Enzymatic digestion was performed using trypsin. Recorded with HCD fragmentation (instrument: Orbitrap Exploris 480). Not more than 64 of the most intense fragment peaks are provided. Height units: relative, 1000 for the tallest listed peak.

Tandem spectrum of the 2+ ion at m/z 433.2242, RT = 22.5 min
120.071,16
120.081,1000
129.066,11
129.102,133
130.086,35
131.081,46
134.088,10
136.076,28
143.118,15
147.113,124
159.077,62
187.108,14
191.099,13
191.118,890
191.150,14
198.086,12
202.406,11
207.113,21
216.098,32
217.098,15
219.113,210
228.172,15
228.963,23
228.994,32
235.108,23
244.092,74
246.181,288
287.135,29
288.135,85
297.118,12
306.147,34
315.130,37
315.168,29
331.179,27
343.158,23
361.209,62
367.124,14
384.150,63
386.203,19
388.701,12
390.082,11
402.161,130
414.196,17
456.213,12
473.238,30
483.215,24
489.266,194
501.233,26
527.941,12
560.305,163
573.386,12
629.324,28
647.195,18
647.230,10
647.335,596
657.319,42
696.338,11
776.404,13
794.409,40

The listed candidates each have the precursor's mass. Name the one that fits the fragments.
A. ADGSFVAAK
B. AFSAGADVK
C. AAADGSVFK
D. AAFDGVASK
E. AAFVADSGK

The peptide is AFSAGADVK (B).

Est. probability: 99%
Labelled peaks:
y1	147.113
y2	246.181
y3	361.209
y5	489.266
y6	560.305
y7	647.335
y8	794.409
b2	219.113
b3	306.147
y1-H2O	129.102
y1-NH3	130.086
y2-H2O	228.172
y7-H2O	629.324
y7-H2O 2+	315.168
y8-H2O 2+	388.701
b3-H2O	288.135
a2	191.118
internal-AG	129.066
internal-SA-CO	131.081
internal-SA	159.077
internal-SAG-H2O	198.086
internal-FS-CO	207.113
internal-SAG	216.098
internal-FS-H2O	217.098
internal-FS	235.108
internal-GAD	244.092
internal-SAGA	287.135
internal-AGAD	315.130
F immonium	120.081